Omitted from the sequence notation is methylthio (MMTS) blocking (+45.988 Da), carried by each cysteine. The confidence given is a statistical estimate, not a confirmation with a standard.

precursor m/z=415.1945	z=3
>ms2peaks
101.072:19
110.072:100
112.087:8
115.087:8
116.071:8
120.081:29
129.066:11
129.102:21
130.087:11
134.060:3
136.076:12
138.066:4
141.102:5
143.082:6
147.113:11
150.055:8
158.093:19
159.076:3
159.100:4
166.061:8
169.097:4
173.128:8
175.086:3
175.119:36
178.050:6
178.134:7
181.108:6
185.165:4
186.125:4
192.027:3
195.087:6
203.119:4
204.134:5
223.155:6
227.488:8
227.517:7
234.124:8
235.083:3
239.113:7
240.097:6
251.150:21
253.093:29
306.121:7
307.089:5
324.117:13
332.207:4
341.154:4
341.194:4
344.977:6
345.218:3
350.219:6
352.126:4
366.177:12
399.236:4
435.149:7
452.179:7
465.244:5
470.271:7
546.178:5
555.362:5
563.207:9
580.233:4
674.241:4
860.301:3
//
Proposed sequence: VLHDAQQQCR, probability 99%
PTMs: only the fixed ones | Elemental formula: C49H82N18O16S2 | Calculated monoisotopic mass: 1242.5598 Da | Explained intensity: 42% | Bonds covered: 6 of 9 | Protein: 2-hydroxyacyl-CoA lyase 2 (ILVBL, A1L0T0) | Residues: 600-609 | Organism: Homo sapiens | Order taken from the database: V1-H3, A5-Q6
Annotation: 101.072: imm. Q, 110.072: imm. H, 112.087: imm. R-NH3, 158.093: y(1)-NH3, 175.119: y(1), 185.165: a(2), 307.089: y(2)-NH3, 324.117: y(2), 332.207: b(3)-H2O, 350.219: b(3), 366.177: internal LHD, 435.149: y(3)-NH3, 452.179: y(3), 465.244: b(4), 563.207: y(4)-NH3, 580.233: y(4)

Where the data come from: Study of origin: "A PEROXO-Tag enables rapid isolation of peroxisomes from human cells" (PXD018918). The biological material was derived from Homo sapiens. Sample conditions: strain: HEK293T; material: whole-cell lysate; extract: none (whole-cell digest); pool: Control-PEROXO and HA-PEROXO cells combined, high pH fractionated. The protein sample was treated with trypsin for digestion. The mass spectrometer used for acquisition was Q Exactive HF-X.